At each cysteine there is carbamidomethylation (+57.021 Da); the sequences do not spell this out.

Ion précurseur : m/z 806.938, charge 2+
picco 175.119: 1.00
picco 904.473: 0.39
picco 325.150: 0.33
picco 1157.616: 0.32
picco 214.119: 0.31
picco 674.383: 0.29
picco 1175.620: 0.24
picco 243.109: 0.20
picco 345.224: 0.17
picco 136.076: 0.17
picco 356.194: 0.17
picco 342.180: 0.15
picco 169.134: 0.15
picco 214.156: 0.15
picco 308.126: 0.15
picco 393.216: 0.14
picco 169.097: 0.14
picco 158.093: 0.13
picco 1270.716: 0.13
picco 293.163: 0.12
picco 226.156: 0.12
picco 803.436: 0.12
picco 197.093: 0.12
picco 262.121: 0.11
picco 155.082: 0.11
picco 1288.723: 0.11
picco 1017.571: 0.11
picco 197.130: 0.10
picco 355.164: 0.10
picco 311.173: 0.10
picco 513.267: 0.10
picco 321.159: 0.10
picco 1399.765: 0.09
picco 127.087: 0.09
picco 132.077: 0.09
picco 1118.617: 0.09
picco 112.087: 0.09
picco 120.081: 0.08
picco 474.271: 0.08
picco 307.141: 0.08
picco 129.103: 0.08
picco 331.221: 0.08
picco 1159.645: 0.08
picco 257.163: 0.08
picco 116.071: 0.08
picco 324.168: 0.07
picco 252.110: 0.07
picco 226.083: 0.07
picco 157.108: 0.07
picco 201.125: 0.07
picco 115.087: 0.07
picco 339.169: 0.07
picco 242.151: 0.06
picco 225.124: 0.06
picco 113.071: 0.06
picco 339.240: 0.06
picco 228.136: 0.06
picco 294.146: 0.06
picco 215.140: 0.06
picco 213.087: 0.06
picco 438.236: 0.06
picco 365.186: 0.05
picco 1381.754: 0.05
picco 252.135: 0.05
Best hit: VNQ(-nh3)IGTITESIEAVR
Confidence: 60%
Competing matches: VN(-nh3)QIGTITESIEAVR 10%
Same sequence; the site is what is uncertain.
Neutral mass: 1611.861 Da
Interpreted peaks under the best match:
picco 175.119: 1.00 (y1)
picco 904.473: 0.39 (y8)
picco 325.150: 0.33 (b3)
picco 1157.616: 0.32 (y11-18)
picco 214.119: 0.31 (b2)
picco 674.383: 0.29 (y6)
picco 1175.620: 0.24 (y11)
picco 243.109: 0.20 (unknown)
picco 345.224: 0.17 (y3)
picco 136.076: 0.17 (unknown)
picco 356.194: 0.17 (unknown)
picco 342.180: 0.15 (unknown)
picco 169.134: 0.15 (unknown)
picco 214.156: 0.15 (unknown)
picco 308.126: 0.15 (b3-17)
picco 393.216: 0.14 (y7-18^2)
picco 169.097: 0.14 (unknown)
picco 158.093: 0.13 (y1-17)
picco 1270.716: 0.13 (y12-18)
picco 293.163: 0.12 (unknown)
picco 226.156: 0.12 (unknown)
picco 803.436: 0.12 (y7)
picco 197.093: 0.12 (b2-17)
picco 262.121: 0.11 (unknown)
picco 155.082: 0.11 (unknown)
picco 1288.723: 0.11 (y12)
picco 1017.571: 0.11 (y9)
picco 197.130: 0.10 (internal-Q(-nh3)I-28)
picco 355.164: 0.10 (unknown)
picco 311.173: 0.10 (unknown)
picco 513.267: 0.10 (unknown)
picco 321.159: 0.10 (unknown)
picco 1399.765: 0.09 (y13)
picco 127.087: 0.09 (unknown)
picco 132.077: 0.09 (unknown)
picco 1118.617: 0.09 (y10)
picco 112.087: 0.09 (imm(R-17))
picco 120.081: 0.08 (unknown)
picco 474.271: 0.08 (y4)
picco 307.141: 0.08 (b3-18)
picco 129.103: 0.08 (unknown)
picco 331.221: 0.08 (unknown)
picco 1159.645: 0.08 (unknown)
picco 257.163: 0.08 (y2-17)
picco 116.071: 0.08 (unknown)
picco 324.168: 0.07 (unknown)
picco 252.110: 0.07 (unknown)
picco 226.083: 0.07 (internal-NQ(-nh3))
picco 157.108: 0.07 (y1-18)
picco 201.125: 0.07 (internal-SI)
picco 115.087: 0.07 (unknown)
picco 339.169: 0.07 (internal-NQ(-nh3)I)
picco 242.151: 0.06 (unknown)
picco 225.124: 0.06 (internal-Q(-nh3)I)
picco 113.071: 0.06 (unknown)
picco 339.240: 0.06 (unknown)
picco 228.136: 0.06 (unknown)
picco 294.146: 0.06 (unknown)
picco 215.140: 0.06 (internal-TI)
picco 213.087: 0.06 (unknown)
picco 438.236: 0.06 (b4)
picco 365.186: 0.05 (unknown)
picco 1381.754: 0.05 (y13-18)
picco 252.135: 0.05 (unknown)

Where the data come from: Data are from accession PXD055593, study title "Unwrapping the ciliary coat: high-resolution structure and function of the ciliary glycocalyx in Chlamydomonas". Taxonomy: Chlamydomonas reinhardtii. The study characterises the ciliary glycocalyx of Chlamydomonas reinhardtii, whose main component is the mucin-like glycoprotein FMG1B, using cryo-EM, cryo-ET and proteomics, and compares wild type with fmg1b and fmg1a-fmg1b mutants. The runs deposited here are in-source CID LC-MS/MS analyses of isolated cilia from the wild-type strain, used to identify N-glycosites of FMG1B. Experimental condition: strain: M32; genotype: wild type; material: isolated cilia. The proteins were cleaved with trypsin. MS/MS on Q Exactive HF, fragmentation by HCD.